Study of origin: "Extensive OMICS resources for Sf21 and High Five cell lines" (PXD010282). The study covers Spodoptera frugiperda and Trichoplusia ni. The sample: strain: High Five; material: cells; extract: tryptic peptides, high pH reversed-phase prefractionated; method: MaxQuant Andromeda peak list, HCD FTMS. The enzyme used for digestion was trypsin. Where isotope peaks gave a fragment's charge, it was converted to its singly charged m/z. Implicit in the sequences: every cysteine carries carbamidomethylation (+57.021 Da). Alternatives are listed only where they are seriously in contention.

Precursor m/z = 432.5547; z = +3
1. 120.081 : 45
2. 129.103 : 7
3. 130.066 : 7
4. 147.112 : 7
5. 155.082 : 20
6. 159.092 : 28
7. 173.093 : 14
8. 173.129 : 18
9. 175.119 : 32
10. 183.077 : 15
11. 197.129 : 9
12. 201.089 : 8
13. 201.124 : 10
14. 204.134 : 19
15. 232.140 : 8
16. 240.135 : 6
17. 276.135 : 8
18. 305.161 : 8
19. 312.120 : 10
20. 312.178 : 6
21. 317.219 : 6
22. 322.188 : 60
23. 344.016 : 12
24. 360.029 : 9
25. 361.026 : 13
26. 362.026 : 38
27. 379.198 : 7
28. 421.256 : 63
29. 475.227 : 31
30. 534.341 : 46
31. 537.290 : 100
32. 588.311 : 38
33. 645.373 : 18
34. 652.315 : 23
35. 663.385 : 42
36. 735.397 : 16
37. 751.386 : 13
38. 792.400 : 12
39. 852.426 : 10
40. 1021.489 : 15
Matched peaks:
| m/z | ion |
|---|---|
| 175.119 | y1 +R |
| 312.178 | y2 +H |
| 537.290 | y4 +PQ |
| 652.315 | y5 +D |
| 751.386 | y6 +V |
| 852.426 | y7 +T |
| 1021.489 | y8-NH3 |
| 240.135 | b3-H2O |
| 159.092 | W immonium |
Best hit: GSLWTVDPQHR (99%)
Monoisotopic mass: 1294.6418 Da
Explained intensity: 27%
Cleavages seen: 6 of 10
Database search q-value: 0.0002
Residues the ladder does not order: G1-W4, P8-Q9